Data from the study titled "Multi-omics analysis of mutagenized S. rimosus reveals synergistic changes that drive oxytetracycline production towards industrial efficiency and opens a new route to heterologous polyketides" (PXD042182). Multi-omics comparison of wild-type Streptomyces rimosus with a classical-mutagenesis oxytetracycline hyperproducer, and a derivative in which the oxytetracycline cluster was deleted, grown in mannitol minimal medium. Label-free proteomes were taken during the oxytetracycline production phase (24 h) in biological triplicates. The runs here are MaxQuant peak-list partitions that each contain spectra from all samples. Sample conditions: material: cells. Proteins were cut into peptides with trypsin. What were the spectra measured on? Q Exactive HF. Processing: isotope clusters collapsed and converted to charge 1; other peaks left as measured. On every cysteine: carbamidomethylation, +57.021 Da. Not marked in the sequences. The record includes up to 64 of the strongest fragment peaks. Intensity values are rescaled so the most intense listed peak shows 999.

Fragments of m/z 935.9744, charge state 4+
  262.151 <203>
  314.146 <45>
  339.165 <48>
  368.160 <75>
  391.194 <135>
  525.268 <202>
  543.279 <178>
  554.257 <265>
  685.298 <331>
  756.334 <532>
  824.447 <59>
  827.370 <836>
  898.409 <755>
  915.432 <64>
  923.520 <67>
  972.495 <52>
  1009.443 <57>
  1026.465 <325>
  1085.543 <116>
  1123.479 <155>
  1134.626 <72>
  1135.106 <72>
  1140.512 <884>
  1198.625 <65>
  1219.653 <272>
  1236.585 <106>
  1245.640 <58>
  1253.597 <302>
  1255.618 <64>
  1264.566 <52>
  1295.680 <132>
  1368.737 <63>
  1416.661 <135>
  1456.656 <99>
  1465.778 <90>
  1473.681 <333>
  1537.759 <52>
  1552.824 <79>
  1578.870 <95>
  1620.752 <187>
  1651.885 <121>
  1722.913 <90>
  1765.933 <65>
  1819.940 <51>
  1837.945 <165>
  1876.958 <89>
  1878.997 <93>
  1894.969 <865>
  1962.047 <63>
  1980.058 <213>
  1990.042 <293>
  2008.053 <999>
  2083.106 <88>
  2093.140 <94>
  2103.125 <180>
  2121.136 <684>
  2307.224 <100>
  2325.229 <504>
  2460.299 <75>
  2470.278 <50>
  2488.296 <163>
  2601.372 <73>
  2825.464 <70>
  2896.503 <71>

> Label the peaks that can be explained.
- 262.151: y2+
- 391.194: y3+
- 554.257: y4+
- 685.298: y5+
- 756.334: y6+
- 827.370: y7+
- 898.409: y8+
- 1026.465: y9+
- 1140.512: y10+
- 1253.597: y11+
- 1416.661: y12+
- 1473.681: y13+
- 1620.752: y14+
- 543.279: b5+
- 824.447: b8+
- 923.520: b9+
- 1552.824: b15+
- 1651.885: b16+
- 1722.913: b17+
- 1837.945: b18+
- 1894.969: b19+
- 2008.053: b20+
- 2121.136: b21+
- 2325.229: b23+
- 2488.296: b24+
- 2601.372: b25+
- 1009.443: y9-NH3+
- 1123.479: y10-NH3+
- 1456.656: y13-NH3+
- 525.268: b5-H2O+
- 1819.940: b18-H2O+
- 1876.958: b19-H2O+
- 1990.042: b20-H2O+
- 2103.125: b21-H2O+
- 2307.224: b23-H2O+
- 2470.278: b24-H2O+
- 2825.464: b27-H2O+
- 2896.503: b28-H2O+
- 1980.058: a20+
- 2093.140: a21+
- 2460.299: a24+
- 314.146: int. NQA
- 368.160: int. FGY

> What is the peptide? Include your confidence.
ELGKDPIAVGDRPGFVADGLLFGYLNQAAAMYESR
Match confidence: very high